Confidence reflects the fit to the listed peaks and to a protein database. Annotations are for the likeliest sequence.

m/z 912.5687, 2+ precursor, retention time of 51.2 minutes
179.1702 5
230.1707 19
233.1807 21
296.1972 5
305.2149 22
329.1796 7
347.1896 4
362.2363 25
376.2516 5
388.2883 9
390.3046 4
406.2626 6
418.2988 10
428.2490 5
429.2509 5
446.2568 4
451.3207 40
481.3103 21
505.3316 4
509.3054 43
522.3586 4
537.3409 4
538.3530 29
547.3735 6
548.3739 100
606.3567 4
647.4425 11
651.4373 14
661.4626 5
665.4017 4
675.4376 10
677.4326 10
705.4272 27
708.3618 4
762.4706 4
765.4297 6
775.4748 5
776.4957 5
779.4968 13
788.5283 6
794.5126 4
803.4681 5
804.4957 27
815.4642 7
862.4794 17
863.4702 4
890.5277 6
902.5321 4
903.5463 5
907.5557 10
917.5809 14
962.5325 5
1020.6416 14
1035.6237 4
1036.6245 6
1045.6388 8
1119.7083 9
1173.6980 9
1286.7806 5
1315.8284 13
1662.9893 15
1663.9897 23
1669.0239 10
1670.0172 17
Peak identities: y1 +K[TMTpro] 451.3207, y2 +S 538.3530, y3 +I 651.4373, y4 +Q 779.4968, y5 +Q 907.5557, y6 +L 1020.6416, y7 +V 1119.7083, y9 +PV 1315.8284, b1 +[TMTpro]-G 362.2363, b2 +F 509.3054, b3 +P 606.3567, b4 +V 705.4272, b5 +V 804.4957, b6 +L 917.5809, b7 +Q 1045.6388, b8 +Q 1173.6980, b9 +I 1286.7806, y4-NH3 762.4706, y5-NH3 890.5277, a2 481.3103, a4 677.4326, a5 776.4957, internal PVV 296.1972, internal PVVLQ 537.3409, internal PVVLQQ 665.4017, intact tag 305.2149
Interpretation: [TMTpro]-GFPVVLQQISK[TMTpro]
ID confidence: almost certain
Modifications: a TMTpro tag on the N-terminus and a TMTpro tag on K11; Formula: C73[13C]14H144N16[15N]4O21; Monoisotopic mass: 1823.1166 Da; Precursor error: +3.4 ppm; Cleavages seen: 10 of 10; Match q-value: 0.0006; Source protein: Zinc finger FYVE domain-containing protein 26 (ZFYVE26, Q68DK2); Residues: 1022-1032; Species: Homo sapiens; Observed mass: 1823.123 Da; Order taken from the database: none

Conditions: The origin of the sample is Homo sapiens. The sample: material: cells; health: childhood B cell precursor acute lymphoblastic leukemia; extract: soluble protein after heat treatment; fraction: 56. Proteolysis was carried out with trypsin. Fragment spectra were generated by HCD and measured on Q Exactive HF.